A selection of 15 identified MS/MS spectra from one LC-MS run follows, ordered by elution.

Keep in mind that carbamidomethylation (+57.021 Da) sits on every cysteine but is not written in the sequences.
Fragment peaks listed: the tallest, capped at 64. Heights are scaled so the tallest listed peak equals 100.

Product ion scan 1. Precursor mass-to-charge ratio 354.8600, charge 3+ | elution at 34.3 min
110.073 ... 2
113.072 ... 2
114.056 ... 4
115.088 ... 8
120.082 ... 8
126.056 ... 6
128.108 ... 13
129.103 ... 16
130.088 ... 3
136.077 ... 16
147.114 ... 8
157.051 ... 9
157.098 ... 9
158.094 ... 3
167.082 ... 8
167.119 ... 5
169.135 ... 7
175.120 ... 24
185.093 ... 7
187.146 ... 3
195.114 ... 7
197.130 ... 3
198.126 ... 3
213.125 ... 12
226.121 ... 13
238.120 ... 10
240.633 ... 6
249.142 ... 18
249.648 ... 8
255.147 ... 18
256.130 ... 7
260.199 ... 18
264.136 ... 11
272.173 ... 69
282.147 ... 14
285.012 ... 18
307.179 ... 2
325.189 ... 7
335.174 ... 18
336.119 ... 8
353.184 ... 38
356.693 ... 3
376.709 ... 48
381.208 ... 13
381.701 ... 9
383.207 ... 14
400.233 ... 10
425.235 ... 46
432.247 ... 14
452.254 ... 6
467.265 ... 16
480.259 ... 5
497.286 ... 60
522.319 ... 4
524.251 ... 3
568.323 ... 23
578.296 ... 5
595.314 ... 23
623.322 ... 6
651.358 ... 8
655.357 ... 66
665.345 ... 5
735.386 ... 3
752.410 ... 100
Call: (+43.01)-AVPPSAPQPR - 90%
What each peak is: 157.098 is int. PS-CO; 158.094 is y1-NH3; 167.082 is int. PS-H2O; 167.119 is int. PP-CO; 169.135 is int. VP-CO; 175.120 is y1; 185.093 is int. PS; 195.114 is int. PP; 197.130 is int. VP; 198.126 is int. PQ-CO; 226.121 is int. PQ; 238.120 is int. PSA-H2O; 240.633 is y4-NH3++; 255.147 is y2-NH3; 256.130 is int. PSA; 264.136 is int. PPS-H2O; 272.173 is y2; 282.147 is int. PPS; 353.184 is int. PPSA; 376.709 is y7++; 383.207 is y3-NH3; 400.233 is y3; 425.235 is y8++; 480.259 is y4-NH3; 497.286 is y4; 568.323 is y5; 578.296 is int. PPSAPQ; 655.357 is y6; 735.386 is y7-NH3; 752.410 is y7

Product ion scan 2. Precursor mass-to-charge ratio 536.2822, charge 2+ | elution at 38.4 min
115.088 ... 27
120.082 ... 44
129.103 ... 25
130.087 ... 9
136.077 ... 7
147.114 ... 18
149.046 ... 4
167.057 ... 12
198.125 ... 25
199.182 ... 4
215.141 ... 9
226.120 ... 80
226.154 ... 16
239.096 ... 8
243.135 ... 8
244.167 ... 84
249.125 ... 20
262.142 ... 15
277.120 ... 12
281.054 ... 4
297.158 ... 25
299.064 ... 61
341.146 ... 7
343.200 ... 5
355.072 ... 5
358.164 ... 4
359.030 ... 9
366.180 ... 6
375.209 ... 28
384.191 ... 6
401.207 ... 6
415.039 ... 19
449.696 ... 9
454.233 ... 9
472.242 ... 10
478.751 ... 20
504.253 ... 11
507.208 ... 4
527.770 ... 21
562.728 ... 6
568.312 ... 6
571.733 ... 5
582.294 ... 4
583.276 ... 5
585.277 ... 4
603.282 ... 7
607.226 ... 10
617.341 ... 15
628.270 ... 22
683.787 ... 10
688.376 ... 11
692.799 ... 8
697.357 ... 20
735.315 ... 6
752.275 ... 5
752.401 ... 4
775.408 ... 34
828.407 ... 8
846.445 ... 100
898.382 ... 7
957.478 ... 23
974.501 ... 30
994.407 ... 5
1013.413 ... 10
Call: PQASALEMPK - 99%
What each peak is: 129.103 is y1-H2O; 130.087 is y1-NH3; 147.114 is y1; 198.125 is a2; 215.141 is int. LE-CO; 226.120 is b2; 226.154 is y2-H2O; 243.135 is int. LE; 244.167 is y2; 297.158 is b3; 343.200 is int. ASAL; 366.180 is b4-H2O; 375.209 is y3; 384.191 is b4; 401.207 is int. SALE; 478.751 is y9-H2O++; 504.253 is y4; 527.770 is p-NH3++; 568.312 is b6; 617.341 is y5; 688.376 is y6; 697.357 is b7; 775.408 is y7; 846.445 is y8; 957.478 is y9-NH3; 974.501 is y9

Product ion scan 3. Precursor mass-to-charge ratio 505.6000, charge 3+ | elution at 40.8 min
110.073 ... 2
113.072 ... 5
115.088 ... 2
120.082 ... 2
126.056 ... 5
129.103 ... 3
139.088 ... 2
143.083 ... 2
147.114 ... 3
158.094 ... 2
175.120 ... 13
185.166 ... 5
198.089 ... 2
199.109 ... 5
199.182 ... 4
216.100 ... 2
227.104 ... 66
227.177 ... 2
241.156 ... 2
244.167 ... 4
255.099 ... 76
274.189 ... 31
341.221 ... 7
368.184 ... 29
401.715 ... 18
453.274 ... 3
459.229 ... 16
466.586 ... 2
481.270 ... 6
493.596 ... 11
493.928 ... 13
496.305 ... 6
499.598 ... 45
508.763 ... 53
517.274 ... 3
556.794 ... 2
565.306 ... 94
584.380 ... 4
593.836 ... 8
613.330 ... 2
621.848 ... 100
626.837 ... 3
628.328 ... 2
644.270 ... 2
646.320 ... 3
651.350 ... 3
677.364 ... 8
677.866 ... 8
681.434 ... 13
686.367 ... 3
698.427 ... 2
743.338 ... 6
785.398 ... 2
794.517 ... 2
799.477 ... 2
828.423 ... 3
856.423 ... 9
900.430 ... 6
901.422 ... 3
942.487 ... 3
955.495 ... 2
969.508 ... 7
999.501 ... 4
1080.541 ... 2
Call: (+42.01)-TELLVDRENEVR - 99%
What each peak is: 158.094 is y1-NH3; 175.120 is y1; 199.182 is int. LL-CO; 227.177 is int. LL; 255.099 is b2-H2O; 274.189 is y2; 368.184 is b3-H2O; 401.715 is y6++; 459.229 is y7++; 481.270 is b4-H2O; 499.598 is p-H2O+++; 508.763 is y8++; 517.274 is y4; 556.794 is y9-NH3++; 565.306 is y9++; 613.330 is y10-NH3++; 621.848 is y10++; 646.320 is y5; 677.364 is y11-H2O++; 677.866 is y11-H2O++ M+1; 686.367 is y11++; 785.398 is y6-NH3; 900.430 is y7-NH3; 999.501 is y8-NH3

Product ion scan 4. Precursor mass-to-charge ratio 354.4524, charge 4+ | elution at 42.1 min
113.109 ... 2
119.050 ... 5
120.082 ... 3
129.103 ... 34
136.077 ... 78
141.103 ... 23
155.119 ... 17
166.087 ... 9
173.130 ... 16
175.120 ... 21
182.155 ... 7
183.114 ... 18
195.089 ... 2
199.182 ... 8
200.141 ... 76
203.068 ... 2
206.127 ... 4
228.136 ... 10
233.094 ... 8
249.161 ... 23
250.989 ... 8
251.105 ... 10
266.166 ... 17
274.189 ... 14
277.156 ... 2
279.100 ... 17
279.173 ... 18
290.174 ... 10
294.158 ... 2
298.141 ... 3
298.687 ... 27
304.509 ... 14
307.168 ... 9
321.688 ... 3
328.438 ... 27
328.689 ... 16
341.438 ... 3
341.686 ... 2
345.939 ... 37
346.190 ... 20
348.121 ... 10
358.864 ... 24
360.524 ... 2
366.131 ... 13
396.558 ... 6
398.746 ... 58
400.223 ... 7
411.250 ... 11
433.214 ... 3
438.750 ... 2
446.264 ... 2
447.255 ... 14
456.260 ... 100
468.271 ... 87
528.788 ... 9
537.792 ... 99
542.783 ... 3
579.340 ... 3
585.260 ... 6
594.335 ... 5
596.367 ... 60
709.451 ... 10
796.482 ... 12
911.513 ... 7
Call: NIIYDSIKGHVR - 99%
What each peak is: 136.077 is immonium Y; 175.120 is y1; 195.089 is int. GH; 200.141 is a2; 203.068 is int. DS; 206.127 is y3++; 228.136 is b2; 249.161 is int. IY-CO; 251.105 is int. YD-CO; 266.166 is y7+++; 274.189 is y2; 277.156 is int. IY; 279.100 is int. YD; 290.174 is y5-NH3++; 294.158 is int. GHV; 298.687 is y5++; 304.509 is y8+++; 348.121 is int. YDS-H2O; 358.864 is y9+++; 366.131 is int. YDS; 396.558 is y10+++; 398.746 is y7++; 411.250 is y3; 447.255 is y8-H2O++; 456.260 is y8++; 468.271 is y4; 528.788 is y9-H2O++; 537.792 is y9++; 579.340 is y5-NH3; 594.335 is y10++; 596.367 is y5; 709.451 is y6; 796.482 is y7; 911.513 is y8

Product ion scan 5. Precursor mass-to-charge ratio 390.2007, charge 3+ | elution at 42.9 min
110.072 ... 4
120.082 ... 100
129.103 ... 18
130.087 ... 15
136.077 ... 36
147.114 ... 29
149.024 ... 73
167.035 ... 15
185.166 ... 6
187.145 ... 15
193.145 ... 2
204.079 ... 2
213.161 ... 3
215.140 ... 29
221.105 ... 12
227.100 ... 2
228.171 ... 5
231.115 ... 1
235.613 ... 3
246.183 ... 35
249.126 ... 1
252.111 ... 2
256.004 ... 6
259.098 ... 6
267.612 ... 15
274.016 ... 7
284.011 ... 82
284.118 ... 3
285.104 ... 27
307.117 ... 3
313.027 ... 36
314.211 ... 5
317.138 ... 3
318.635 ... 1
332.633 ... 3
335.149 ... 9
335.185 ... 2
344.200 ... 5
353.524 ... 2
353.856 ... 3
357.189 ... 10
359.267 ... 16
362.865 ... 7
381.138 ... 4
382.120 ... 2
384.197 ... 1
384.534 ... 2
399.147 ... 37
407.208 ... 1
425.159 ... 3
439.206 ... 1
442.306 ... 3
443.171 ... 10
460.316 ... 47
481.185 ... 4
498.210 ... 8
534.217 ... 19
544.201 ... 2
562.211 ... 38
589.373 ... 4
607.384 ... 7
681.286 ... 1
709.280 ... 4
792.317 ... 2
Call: M(+15.99)HNYFTLVK - 99%
What each peak is: 110.072 is immonium H; 120.082 is immonium F; 129.103 is y1-H2O; 130.087 is y1-NH3; 136.077 is immonium Y; 147.114 is y1; 185.166 is int. LV-CO; 187.145 is int. TL-CO; 213.161 is int. LV; 215.140 is int. TL; 221.105 is b2-CH4SO; 228.171 is y2-H2O; 231.115 is int. FT-H2O; 246.183 is y2; 249.126 is int. FT; 252.111 is int. HN; 285.104 is b2; 314.211 is int. TLV; 335.149 is b3-CH4SO; 359.267 is y3; 381.138 is b3-H2O; 382.120 is b3-NH3; 384.197 is p-H2O+++; 399.147 is b3; 442.306 is y4-H2O; 460.316 is y4; 498.210 is b4-CH4SO; 534.217 is a4; 544.201 is b4-H2O; 562.211 is b4; 589.373 is y5-H2O; 607.384 is y5; 681.286 is a5; 709.280 is b5; 792.317 is b6-H2O

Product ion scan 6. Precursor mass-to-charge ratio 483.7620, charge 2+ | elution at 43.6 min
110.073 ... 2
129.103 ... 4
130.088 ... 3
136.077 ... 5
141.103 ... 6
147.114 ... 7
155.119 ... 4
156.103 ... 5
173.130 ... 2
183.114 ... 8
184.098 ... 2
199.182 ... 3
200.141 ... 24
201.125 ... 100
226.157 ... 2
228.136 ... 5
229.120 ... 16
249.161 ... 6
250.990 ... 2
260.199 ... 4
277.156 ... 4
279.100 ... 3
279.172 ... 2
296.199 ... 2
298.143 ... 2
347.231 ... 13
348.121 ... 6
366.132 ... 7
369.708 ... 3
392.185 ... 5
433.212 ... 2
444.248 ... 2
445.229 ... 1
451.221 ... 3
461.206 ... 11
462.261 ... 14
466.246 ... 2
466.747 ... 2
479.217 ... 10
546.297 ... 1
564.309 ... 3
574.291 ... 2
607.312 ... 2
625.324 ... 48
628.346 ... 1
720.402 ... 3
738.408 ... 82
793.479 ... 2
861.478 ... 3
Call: N(+0.98)IIYDSIK - 99%
What each peak is: 129.103 is y1-H2O; 130.088 is y1-NH3; 136.077 is immonium Y; 147.114 is y1; 201.125 is a2; 229.120 is b2; 249.161 is int. IY-CO; 260.199 is y2; 277.156 is int. IY; 279.100 is int. YD; 347.231 is y3; 348.121 is int. YDS-H2O; 366.132 is int. YDS; 369.708 is y6++; 392.185 is int. IYD; 444.248 is y4-H2O; 445.229 is y4-NH3; 462.261 is y4; 479.217 is int. IYDS; 607.312 is y5-H2O; 625.324 is y5; 720.402 is y6-H2O; 738.408 is y6

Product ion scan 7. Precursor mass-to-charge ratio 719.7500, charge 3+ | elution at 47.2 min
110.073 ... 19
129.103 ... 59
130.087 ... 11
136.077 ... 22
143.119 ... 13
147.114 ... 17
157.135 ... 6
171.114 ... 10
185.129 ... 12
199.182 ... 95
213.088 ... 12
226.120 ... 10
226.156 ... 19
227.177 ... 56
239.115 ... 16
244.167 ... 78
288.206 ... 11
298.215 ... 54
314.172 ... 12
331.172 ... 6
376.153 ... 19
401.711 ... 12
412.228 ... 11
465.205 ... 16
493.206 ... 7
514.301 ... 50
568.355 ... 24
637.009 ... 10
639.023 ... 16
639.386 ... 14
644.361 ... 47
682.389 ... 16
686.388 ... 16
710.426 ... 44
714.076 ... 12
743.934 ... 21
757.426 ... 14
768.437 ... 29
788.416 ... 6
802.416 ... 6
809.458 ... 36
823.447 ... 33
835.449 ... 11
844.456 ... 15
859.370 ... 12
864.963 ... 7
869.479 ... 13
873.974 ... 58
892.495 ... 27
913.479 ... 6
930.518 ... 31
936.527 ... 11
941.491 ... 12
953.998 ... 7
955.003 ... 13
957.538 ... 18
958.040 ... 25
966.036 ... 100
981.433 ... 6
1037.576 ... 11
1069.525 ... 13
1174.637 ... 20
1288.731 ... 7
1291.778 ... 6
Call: LIALEMAKIHTIHANGSLPK - 99%
What each peak is: 110.073 is immonium H; 129.103 is y1-H2O; 130.087 is y1-NH3; 147.114 is y1; 157.135 is int. IA-CO; 185.129 is int. IA; 199.182 is a2; 226.156 is y2-H2O; 227.177 is b2; 239.115 is int. HT; 244.167 is y2; 298.215 is b3; 314.172 is int. ALE; 412.228 is y8++; 644.361 is y12++; 686.388 is y7; 714.076 is p-NH3+++; 743.934 is y14++; 809.458 is y15++; 823.447 is y8; 864.963 is y16-H2O++; 873.974 is y16++; 930.518 is y17++; 936.527 is y9; 957.538 is b18++; 958.040 is b18++ M+1; 966.036 is y18++; 1037.576 is y10; 1174.637 is y11

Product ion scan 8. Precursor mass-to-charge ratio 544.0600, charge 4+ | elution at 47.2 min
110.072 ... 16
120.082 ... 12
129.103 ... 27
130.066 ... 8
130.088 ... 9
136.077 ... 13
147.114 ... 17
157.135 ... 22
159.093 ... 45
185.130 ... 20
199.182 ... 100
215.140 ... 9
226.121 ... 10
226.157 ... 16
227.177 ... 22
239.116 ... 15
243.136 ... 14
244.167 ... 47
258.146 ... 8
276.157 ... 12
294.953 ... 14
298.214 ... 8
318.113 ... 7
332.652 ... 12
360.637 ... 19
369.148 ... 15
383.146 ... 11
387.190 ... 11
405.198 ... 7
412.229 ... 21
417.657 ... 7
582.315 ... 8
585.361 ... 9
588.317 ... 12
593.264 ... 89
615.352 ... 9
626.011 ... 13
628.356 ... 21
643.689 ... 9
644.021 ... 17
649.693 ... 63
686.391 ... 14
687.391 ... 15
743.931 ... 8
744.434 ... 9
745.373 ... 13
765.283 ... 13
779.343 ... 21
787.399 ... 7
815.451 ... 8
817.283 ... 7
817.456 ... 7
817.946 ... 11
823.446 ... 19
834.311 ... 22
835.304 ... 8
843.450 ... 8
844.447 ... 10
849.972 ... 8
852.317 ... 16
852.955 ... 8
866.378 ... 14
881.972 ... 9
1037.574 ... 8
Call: LIALEM(+15.99)AKIHTIHANGSLPK - 99%
What each peak is: 110.072 is immonium H; 129.103 is y1-H2O; 130.088 is y1-NH3; 147.114 is y1; 157.135 is int. IA-CO; 185.130 is int. IA; 199.182 is a2; 215.140 is int. TI; 226.157 is y2-H2O; 227.177 is b2; 239.116 is int. HT; 243.136 is int. LE; 244.167 is y2; 258.146 is int. GSL; 298.214 is b3; 412.229 is y8++; 588.317 is y16+++; 615.352 is y6; 626.011 is y17+++; 644.021 is b18+++; 649.693 is y18+++; 686.391 is y7; 687.391 is y19+++; 743.931 is y14++; 744.434 is b13++; 817.456 is y15++; 823.446 is y8; 849.972 is y16-CH4SO++; 881.972 is y16++; 1037.574 is y10

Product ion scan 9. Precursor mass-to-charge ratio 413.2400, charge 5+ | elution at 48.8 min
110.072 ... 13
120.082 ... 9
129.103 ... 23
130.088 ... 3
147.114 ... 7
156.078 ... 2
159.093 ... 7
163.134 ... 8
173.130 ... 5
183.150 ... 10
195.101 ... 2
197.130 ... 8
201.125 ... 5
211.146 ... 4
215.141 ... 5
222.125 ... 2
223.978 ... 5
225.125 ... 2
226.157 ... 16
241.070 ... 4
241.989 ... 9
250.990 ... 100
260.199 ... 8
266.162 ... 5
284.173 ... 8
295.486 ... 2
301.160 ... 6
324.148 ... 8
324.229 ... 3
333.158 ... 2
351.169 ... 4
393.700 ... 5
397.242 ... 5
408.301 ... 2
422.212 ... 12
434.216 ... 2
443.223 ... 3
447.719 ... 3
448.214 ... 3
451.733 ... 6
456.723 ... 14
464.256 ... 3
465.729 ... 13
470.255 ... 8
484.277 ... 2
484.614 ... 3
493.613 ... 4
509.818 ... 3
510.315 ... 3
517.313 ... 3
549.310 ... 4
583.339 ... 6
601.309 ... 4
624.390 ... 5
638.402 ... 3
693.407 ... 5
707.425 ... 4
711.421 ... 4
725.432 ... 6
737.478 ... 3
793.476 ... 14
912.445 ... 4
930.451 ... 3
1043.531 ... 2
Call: IHTIHANGSLPKPILWHK - 85%; or something else - 15%
What each peak is: 110.072 is immonium H; 129.103 is y1-H2O; 130.088 is y1-NH3; 147.114 is y1; 159.093 is immonium W; 266.162 is y2-H2O; 284.173 is y2; 397.242 is y6++; 470.255 is y3; 509.818 is y8++; 510.315 is y8++ M+1; 583.339 is y4; 793.476 is y6

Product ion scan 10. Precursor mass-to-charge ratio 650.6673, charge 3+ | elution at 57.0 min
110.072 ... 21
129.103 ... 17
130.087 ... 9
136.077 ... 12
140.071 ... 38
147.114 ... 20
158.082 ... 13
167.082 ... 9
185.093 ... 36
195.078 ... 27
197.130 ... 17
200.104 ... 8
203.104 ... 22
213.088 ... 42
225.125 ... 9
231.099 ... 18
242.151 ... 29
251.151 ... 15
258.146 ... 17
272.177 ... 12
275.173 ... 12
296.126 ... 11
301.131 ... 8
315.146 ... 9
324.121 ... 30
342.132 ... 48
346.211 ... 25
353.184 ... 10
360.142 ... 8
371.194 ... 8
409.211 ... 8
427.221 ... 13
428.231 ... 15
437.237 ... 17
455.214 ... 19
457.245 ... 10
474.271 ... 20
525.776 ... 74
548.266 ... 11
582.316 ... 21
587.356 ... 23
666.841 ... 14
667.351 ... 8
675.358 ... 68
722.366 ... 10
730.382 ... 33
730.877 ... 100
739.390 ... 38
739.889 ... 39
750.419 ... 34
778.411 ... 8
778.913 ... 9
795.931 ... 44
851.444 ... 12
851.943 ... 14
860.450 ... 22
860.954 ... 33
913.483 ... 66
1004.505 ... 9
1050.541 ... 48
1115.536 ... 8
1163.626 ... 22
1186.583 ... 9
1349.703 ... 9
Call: ETQ(+0.98)LQWLHYYLQAQK - 99%
What each peak is: 110.072 is immonium H; 129.103 is y1-H2O; 130.087 is y1-NH3; 136.077 is immonium Y; 147.114 is y1; 200.104 is int. QA; 203.104 is a2; 213.088 is b2-H2O; 231.099 is b2; 242.151 is int. LQ; 251.151 is int. LH; 258.146 is y2-NH3; 275.173 is y2; 301.131 is int. HY; 315.146 is int. QW; 342.132 is b3-H2O; 346.211 is y3; 360.142 is b3; 371.194 is int. Q(+0.98)LQ; 428.231 is int. LQW; 455.214 is b4-H2O; 457.245 is y7++; 474.271 is y4; 525.776 is y8++; 582.316 is y9++; 587.356 is y5; 666.841 is y10-NH3++; 675.358 is y10++; 730.877 is y11-NH3++; 739.390 is y11++; 739.889 is y11++ M+1; 750.419 is y6; 795.931 is y12++; 851.943 is y13-NH3++; 860.450 is y13++; 860.954 is y13++ M+1; 913.483 is y7; 1050.541 is y8; 1163.626 is y9; 1349.703 is y10

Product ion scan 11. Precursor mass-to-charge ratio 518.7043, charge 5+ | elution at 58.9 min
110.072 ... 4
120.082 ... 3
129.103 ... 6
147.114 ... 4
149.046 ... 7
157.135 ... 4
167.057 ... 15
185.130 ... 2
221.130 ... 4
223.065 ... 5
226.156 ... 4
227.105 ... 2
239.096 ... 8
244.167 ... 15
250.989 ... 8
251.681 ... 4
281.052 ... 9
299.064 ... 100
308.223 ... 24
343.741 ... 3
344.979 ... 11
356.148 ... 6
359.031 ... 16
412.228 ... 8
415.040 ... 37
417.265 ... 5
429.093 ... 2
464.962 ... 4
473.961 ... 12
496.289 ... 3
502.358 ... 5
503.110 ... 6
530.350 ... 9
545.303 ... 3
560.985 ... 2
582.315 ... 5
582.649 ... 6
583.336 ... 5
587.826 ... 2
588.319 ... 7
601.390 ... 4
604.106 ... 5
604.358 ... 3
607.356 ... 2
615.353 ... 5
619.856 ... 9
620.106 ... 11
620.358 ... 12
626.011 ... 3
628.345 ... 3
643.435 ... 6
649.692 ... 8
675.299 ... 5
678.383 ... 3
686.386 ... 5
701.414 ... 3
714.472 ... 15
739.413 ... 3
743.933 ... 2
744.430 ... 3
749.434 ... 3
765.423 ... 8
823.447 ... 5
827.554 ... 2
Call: LFRLIALEM(+15.99)AKIHTIHANGSLPK - 99%
What each peak is: 110.072 is immonium H; 120.082 is immonium F; 129.103 is y1-H2O; 147.114 is y1; 226.156 is y2-H2O; 244.167 is y2; 412.228 is y8++; 417.265 is b3; 496.289 is y14+++; 530.350 is b4; 545.303 is y15+++; 587.826 is y11++; 588.319 is y16+++; 615.353 is y6; 626.011 is y17+++; 643.435 is b5; 649.692 is y18+++; 686.386 is y7; 714.472 is b6; 743.933 is y14++; 744.430 is y14++ M+1; 823.447 is y8; 827.554 is b7

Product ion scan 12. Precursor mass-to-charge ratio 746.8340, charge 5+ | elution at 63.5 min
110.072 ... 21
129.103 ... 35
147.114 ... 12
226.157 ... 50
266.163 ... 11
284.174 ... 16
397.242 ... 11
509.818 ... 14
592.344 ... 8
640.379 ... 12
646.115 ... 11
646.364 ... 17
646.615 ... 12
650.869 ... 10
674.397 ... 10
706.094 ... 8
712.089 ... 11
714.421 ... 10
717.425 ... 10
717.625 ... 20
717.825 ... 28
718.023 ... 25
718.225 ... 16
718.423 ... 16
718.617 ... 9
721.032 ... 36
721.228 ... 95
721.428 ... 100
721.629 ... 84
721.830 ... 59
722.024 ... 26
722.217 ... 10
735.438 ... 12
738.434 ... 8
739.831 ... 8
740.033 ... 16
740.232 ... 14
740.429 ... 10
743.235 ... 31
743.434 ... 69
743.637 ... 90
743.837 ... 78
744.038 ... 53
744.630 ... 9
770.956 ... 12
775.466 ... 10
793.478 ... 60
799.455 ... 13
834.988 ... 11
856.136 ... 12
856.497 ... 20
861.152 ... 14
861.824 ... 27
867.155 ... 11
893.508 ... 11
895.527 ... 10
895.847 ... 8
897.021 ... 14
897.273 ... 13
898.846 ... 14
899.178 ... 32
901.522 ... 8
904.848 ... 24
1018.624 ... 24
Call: EPRLFRLIALEMAKIHTIHANGSLPKPILWHK - 90%
What each peak is: 110.072 is immonium H; 129.103 is y1-H2O; 147.114 is y1; 266.163 is y2-H2O; 284.174 is y2; 397.242 is y6++; 509.818 is y8++; 640.379 is b16+++; 721.032 is y31^5; 721.228 is y31^5 M+1; 721.428 is y31^5 M+2; 721.629 is y31^5 M+3; 743.235 is p-H2O^5; 743.434 is p-NH3^5; 743.637 is p-NH3^5 M+1; 743.837 is p-NH3^5 M+2; 744.038 is p-NH3^5 M+3; 793.478 is y6; 799.455 is b6; 834.988 is b14++; 867.155 is b23+++; 895.527 is b7-NH3; 904.848 is b24+++; 1018.624 is y8

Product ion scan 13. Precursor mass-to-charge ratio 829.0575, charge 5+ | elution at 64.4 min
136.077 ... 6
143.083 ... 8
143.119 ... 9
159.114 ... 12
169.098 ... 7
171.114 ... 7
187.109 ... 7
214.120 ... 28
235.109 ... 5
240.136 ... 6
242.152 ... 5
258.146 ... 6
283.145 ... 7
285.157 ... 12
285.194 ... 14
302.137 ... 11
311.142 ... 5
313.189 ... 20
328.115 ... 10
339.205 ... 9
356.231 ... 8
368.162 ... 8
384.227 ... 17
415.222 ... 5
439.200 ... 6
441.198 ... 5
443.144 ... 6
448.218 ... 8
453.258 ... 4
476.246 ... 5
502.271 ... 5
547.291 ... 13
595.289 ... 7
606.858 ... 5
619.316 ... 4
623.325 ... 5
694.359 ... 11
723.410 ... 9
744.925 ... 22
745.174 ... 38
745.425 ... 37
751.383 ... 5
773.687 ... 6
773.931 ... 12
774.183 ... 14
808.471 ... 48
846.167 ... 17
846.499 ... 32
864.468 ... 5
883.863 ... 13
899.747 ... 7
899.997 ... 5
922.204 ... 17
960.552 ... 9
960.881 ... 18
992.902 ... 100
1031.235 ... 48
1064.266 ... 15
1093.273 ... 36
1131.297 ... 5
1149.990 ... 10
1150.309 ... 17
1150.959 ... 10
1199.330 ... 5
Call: AAAVAYFGISVDPDDILPGALRLIQELRPHWKPEQVR - 90%
What each peak is: 136.077 is immonium Y; 143.083 is b2; 143.119 is int. AV-CO; 159.114 is int. SV-CO; 169.098 is int. SV-H2O; 171.114 is int. AV; 187.109 is int. SV; 214.120 is b3; 235.109 is int. AY; 240.136 is int. GIS-H2O; 242.152 is int. IQ; 258.146 is int. GIS; 283.145 is int. YF-CO; 285.194 is a4; 302.137 is int. SVD; 311.142 is int. YF; 313.189 is b4; 328.115 is int. DPD; 339.205 is int. LPGA; 356.231 is a5; 368.162 is int. YFG; 384.227 is b5; 415.222 is int. ISVD; 439.200 is int. AYFG; 441.198 is int. PDDI; 443.144 is int. DPDD; 547.291 is b6; 694.359 is b7; 723.410 is y11++; 751.383 is b8; 808.471 is y20+++; 846.167 is y21+++; 846.499 is y21+++ M+1; 864.468 is b9; 883.863 is y22+++; 899.997 is y14-NH3++; 922.204 is y23+++; 960.552 is y24+++; 960.881 is y24+++ M+1; 992.902 is y25+++; 1031.235 is y26+++; 1064.266 is y27+++; 1093.273 is y28+++

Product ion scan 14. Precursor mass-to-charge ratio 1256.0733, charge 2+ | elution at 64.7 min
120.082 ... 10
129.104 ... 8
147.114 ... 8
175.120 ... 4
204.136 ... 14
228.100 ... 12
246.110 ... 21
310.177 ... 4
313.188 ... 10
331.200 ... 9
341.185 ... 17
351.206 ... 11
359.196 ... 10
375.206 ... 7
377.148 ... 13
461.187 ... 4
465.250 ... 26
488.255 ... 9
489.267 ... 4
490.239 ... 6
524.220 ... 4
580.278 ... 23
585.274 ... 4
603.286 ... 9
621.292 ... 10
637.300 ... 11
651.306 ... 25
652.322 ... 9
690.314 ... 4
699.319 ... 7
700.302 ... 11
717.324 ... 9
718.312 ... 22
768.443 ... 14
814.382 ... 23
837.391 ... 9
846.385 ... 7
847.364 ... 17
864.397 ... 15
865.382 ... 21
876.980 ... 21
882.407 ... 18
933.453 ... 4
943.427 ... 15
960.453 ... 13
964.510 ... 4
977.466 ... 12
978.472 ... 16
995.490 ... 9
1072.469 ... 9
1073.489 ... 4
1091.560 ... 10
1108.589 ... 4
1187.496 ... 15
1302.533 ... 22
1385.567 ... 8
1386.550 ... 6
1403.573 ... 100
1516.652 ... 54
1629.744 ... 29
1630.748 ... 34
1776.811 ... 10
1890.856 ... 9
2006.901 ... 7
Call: SGTIFDNFLITDDEEYADNFGK - 99%
What each peak is: 120.082 is immonium F; 129.104 is y1-H2O; 147.114 is y1; 204.136 is y2; 228.100 is b3-H2O; 246.110 is b3; 331.200 is a4; 341.185 is b4-H2O; 351.206 is y3; 359.196 is b4; 375.206 is int. NFL; 377.148 is int. FDN; 465.250 is y4; 488.255 is b5-H2O; 524.220 is int. FDNF; 580.278 is y5; 603.286 is b6-H2O; 621.292 is b6; 717.324 is b7-H2O; 718.312 is b7-NH3; 814.382 is y7; 864.397 is b8-H2O; 865.382 is b8-NH3; 882.407 is b8; 943.427 is y8; 978.472 is b9-NH3; 995.490 is b9; 1072.469 is y9; 1091.560 is b10-NH3; 1187.496 is y10; 1302.533 is y11; 1385.567 is y12-H2O; 1386.550 is y12-NH3; 1403.573 is y12; 1516.652 is y13; 1629.744 is y14; 1630.748 is y14 M+1; 1776.811 is y15; 1890.856 is y16

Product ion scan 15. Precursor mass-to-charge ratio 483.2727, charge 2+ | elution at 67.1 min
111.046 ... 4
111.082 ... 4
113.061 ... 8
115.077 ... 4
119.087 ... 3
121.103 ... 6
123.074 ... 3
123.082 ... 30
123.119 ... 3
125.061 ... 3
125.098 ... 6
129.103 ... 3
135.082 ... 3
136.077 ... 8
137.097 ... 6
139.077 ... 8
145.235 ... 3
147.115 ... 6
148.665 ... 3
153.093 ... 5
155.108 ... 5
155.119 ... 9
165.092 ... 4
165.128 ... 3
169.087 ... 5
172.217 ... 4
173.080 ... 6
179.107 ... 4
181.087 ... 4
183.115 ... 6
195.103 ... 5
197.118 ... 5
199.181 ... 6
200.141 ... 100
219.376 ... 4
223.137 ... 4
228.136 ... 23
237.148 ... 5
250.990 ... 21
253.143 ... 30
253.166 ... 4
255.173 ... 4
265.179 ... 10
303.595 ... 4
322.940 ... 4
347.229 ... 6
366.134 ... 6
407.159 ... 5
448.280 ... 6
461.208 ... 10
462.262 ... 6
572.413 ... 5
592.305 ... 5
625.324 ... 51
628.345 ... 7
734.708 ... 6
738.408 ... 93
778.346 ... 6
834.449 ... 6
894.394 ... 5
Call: NIIYDSIK - 98%
What each peak is: 129.103 is y1-H2O; 136.077 is immonium Y; 147.115 is y1; 200.141 is a2; 228.136 is b2; 347.229 is y3; 366.134 is int. YDS; 462.262 is y4; 625.324 is y5; 738.408 is y6; 834.449 is y7-NH3

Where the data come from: The specimen is from Homo sapiens. Digestion of the proteins employed trypsin. Fragmentation method: HCD.